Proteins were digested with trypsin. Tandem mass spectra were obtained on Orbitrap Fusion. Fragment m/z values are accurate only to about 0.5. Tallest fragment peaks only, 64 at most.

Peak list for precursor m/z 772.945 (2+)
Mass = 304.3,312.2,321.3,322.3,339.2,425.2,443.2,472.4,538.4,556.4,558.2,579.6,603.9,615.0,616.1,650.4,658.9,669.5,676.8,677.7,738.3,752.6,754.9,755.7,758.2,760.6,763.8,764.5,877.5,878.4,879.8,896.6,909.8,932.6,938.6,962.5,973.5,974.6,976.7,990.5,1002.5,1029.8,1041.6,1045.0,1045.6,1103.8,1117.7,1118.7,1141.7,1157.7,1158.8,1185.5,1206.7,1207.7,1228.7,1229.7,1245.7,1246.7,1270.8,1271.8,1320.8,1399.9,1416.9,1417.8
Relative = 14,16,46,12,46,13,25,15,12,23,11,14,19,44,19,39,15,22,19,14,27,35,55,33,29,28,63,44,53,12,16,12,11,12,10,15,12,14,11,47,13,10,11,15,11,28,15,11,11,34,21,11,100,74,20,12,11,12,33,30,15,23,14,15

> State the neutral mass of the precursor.
The neutral mass is 1543.875 Da, from (m/z − 1.00728) × 2.

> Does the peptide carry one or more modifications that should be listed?
No, nothing to report.

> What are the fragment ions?
321.3 is b3-H2O+ | 339.2 is b3+ | 558.2 is y5+ | 579.6 is b10++ | 603.9 is y10++ | 669.5 is y6-NH3+ | 763.8 is precursor-H2O++ | 962.5 is y8+ | 1041.6 is b9-NH3+ | 1157.7 is b10+ | 1158.8 is b10+ isotope | 1206.7 is y10+ | 1207.7 is y10+ isotope | 1270.8 is b11+ | 1271.8 is b11+ isotope | 1399.9 is y12-NH3+ | 1416.9 is y12+ | 1417.8 is y12+ isotope

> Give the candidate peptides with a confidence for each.
KPIPFEFQAVIQK
Match confidence: firm
Other possibilities: nothing close